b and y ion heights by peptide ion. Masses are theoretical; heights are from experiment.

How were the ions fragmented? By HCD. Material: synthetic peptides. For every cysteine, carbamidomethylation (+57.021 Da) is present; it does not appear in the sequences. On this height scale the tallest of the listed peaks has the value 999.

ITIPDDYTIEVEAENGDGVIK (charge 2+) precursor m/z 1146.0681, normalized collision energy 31
147.11 100 y1
215.14 450 b2
260.20 210 y2
328.22 20 b3
359.27 20 y3
416.29 470 y4
531.31 80 y5
588.34 230 y6
655.33 20 b6
702.38 380 y7
818.39 60 b7
831.42 270 y8
902.46 609 y9
982.46 260 y18^2
1031.50 819 y10
1039.00 70 y19^2
1130.57 669 y11
1259.61 999 y12
1372.70 480 y13
1473.74 480 y14
1636.81 140 y15
1751.83 70 y16
1866.86 50 y17
1963.91 330 y18

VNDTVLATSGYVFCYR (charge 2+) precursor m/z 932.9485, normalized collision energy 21
175.12 80 y1
214.12 50 b2
329.15 130 b3
338.18 100 y2
430.19 350 b4
498.21 290 y3
529.26 460 b5
642.35 320 b6
645.28 500 y4
713.38 300 b7
744.35 270 y5
814.43 130 b8
901.46 100 b9
907.41 180 y6
964.43 649 y7
1051.47 599 y8
1121.55 100 b11
1152.51 999 y9
1220.62 70 b12
1223.55 869 y10
1336.64 869 y11
1367.68 40 b13
1435.70 120 y12
1536.75 40 y13
1651.78 50 y14

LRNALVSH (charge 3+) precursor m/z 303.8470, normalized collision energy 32
156.08 999 y1
243.11 529 y2
270.19 190 b2
342.18 160 y3
384.24 559 b3
455.27 320 b4
568.36 20 b5

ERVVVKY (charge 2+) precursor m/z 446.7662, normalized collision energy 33
182.08 579 y1
286.15 80 b2
310.18 210 y2
356.23 30 b6^2
382.24 30 y6^2
385.22 120 b3
409.24 20 y3
484.29 649 b4
583.36 999 b5
711.45 440 b6

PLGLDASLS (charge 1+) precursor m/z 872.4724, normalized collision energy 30
211.14 340 b2
268.17 749 b3
381.25 410 b4
496.28 999 b5
567.31 320 b6
654.35 400 b7
767.43 160 b8

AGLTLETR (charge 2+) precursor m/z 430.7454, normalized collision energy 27
129.07 50 b2
175.12 30 y1
242.15 110 b3
259.65 10 y4^2
276.17 180 y2
310.17 40 y5^2
343.20 80 b4
366.72 40 y6^2
405.21 270 y3
518.29 519 y4
619.34 999 y5
732.43 90 y6
789.45 130 y7

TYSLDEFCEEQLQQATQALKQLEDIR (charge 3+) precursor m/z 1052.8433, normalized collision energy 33
175.12 160 y1
265.12 400 b2
288.20 999 y2
352.15 240 b3
403.23 130 y3
532.27 110 y4
580.26 40 b5
645.36 160 y5
657.87 30 y11^2
693.39 40 y12^2
709.30 30 b6
757.42 60 y13^2
773.42 250 y6
821.45 50 y14^2
877.99 70 y15^2
901.51 250 y7
942.02 60 y16^2
1006.54 70 y17^2
1014.59 160 y8
1071.06 60 y18^2
1085.63 170 y9
1151.08 120 y19^2
1213.69 110 y10
1224.61 90 y20^2
1289.13 50 y21^2
1314.74 190 y11
1346.65 60 y22^2
1385.77 180 y12
1403.19 10 y23^2
1446.71 30 y24^2
1513.83 110 y13
1641.89 90 y14
1754.98 40 y15

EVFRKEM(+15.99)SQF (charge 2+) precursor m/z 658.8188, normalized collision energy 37
166.09 539 y1
229.12 440 b2
294.14 130 y2
395.22 130 b6^2
468.73 110 b7^2
512.25 380 b8^2
532.29 440 b4
576.28 110 b9^2
660.38 529 b5
789.43 999 b6
936.46 350 b7
1088.52 270 y8

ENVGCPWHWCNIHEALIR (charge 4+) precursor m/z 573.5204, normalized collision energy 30
175.12 210 y1
244.09 260 b2
343.16 300 b3
369.72 180 y6^2
472.32 190 y4
483.58 60 y11^3
545.61 230 y12^3
563.30 140 y9^2
577.96 999 y13^3
601.37 340 y5
631.30 200 y14^3
650.31 869 y15^3
656.33 420 y10^2
683.33 140 y16^3
724.86 599 y11^2
738.43 290 y6
817.90 120 y12^2
866.43 769 y13^2
965.55 60 y8
1125.58 130 y9
1311.66 60 y10

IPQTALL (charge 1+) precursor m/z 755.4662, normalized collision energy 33
211.14 220 b2
245.19 80 y2
339.20 230 b3
440.25 290 b4
511.29 999 b5
624.37 460 b6
642.38 599 y6

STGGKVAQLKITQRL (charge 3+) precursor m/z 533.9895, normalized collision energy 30
132.10 187 y1
189.09 250 b2
379.75 125 y6^2
416.26 62 y3
436.29 62 y7^2
517.31 624 y4
530.29 62 b6
535.84 125 y9^2
542.33 125 b11^2
585.37 312 y10^2
630.39 874 y5
649.42 125 y11^2
677.93 437 y12^2
706.44 999 y13^2
729.39 187 b8
758.49 250 y6
842.47 187 b9

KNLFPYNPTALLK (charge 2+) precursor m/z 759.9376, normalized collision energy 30
147.11 100 y1
243.15 100 b2
260.20 90 y2
356.23 110 b3
373.28 50 y3
444.32 40 y4
503.30 300 b4
508.79 40 y9^2
538.28 10 b9^2
573.80 30 b10^2
582.33 30 y10^2
630.34 10 b11^2
642.42 170 y6
756.46 60 y7
763.41 20 b6
877.46 60 b7
919.52 50 y8
974.51 20 b8
1016.58 999 y9
1146.59 70 b10
1163.65 230 y10
1259.68 80 b11
1276.73 110 y11
1372.76 30 b12
1390.77 90 y12

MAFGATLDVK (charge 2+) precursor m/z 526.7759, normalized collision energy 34
147.11 140 y1
203.08 739 b2
246.18 430 y2
350.15 80 b3
361.21 200 y3
407.17 20 b4
425.74 70 y8^2
474.29 140 y4
575.34 250 y5
646.38 250 y6
703.40 999 y7
850.47 819 y8
921.50 380 y9